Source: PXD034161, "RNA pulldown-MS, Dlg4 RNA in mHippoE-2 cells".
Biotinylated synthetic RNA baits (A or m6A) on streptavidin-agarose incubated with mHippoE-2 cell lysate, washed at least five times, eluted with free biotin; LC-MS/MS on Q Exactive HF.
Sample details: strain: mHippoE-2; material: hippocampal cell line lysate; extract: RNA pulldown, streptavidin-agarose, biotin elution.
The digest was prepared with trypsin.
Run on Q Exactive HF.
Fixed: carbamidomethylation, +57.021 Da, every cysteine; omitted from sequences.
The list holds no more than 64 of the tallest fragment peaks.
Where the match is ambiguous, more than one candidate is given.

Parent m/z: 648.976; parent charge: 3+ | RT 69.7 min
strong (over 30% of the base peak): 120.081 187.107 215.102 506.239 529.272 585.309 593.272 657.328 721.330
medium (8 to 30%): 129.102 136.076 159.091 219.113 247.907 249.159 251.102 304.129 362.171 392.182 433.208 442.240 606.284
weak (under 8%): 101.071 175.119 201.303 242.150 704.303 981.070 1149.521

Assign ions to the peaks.
101.071 is Q immonium, 120.081 is F immonium, 136.076 is Y immonium, 175.119 is y1, 187.107 is a2, 215.102 is b2, 219.113 is internal FA, 242.150 is internal IQ, 251.102 is internal SY, 362.171 is b3, 433.208 is b4, 442.240 is y4-CH4SO, 506.239 is y4, 529.272 is y5-CH4SO, 593.272 is y5, 657.328 is y6-CH4SO, 704.303 is y6-NH3, 721.330 is y6, 1149.521 is y10

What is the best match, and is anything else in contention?
* DVFASYLNSNIQSPSM(ox)R (confidence 0.99)

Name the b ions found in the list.
b2, b3 and b4.